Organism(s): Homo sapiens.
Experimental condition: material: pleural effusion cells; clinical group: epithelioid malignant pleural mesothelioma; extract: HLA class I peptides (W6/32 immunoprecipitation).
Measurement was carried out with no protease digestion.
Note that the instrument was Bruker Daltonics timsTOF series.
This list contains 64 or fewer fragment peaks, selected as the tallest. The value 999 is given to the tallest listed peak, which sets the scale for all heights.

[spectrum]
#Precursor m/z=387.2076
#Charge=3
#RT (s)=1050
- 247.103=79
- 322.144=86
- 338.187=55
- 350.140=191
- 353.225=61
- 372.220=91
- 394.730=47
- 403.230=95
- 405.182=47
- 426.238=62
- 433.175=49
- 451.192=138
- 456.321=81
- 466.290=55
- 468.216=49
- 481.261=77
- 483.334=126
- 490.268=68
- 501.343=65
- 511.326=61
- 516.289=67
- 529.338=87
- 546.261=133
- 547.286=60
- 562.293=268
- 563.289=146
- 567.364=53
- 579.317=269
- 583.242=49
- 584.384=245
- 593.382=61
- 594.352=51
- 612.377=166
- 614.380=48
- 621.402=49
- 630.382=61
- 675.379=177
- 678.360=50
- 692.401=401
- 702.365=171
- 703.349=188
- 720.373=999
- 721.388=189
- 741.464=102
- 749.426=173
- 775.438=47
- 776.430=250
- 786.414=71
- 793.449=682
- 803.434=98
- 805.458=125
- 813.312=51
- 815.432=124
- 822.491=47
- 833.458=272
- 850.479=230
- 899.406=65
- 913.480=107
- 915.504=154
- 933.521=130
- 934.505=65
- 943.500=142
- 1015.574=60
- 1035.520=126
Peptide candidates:
1. QTHTIRIQY	0.99
Modified residues: none
Calculated monoisotopic mass: 1158.6146 Da
Matched intensity: 54%
Marked peaks: y5-NH3^2 = 338.187, b3-NH3 = 350.140, b4-NH3 = 451.192, b4 = 468.216, b8-NH3^2 = 481.261, internal-IRIQ = 511.326, y4-NH3 = 562.293, b5-H2O = 563.289, y4 = 579.317, y5-NH3 = 675.379, y5 = 692.401, b6-NH3 = 720.373, b6-NH3 M+1 = 721.388, y6-H2O = 775.438, y6-NH3 = 776.430, y6 = 793.449, a7 = 822.491, b7-NH3 = 833.458, b7 = 850.479, y7-NH3 = 913.480